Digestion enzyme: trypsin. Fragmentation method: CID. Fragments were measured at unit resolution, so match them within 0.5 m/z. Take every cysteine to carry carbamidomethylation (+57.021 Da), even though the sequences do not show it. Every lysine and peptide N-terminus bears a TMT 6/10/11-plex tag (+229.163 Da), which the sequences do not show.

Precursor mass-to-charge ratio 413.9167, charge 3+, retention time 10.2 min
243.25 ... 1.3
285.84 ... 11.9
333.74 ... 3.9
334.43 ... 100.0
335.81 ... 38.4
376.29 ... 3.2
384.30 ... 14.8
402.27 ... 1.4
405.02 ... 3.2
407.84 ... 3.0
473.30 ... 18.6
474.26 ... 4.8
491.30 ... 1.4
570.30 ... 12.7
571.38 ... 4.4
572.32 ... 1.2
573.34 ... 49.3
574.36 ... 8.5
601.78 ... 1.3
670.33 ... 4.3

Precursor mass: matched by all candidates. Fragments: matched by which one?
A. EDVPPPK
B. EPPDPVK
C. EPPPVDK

A, which is EDVPPPK. Per candidate, the matched b and y ions number 7 for A, 2 for B and 2 for C.

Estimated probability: 99%
Peak annotations: 285.84: y3++, 334.43: y4++, 335.81: b4++, 376.29: y1, 473.30: y2, 474.26: b2, 570.30: y3, 571.38: y3 iso1, 573.34: b3, 574.36: b3 iso1, 670.33: b4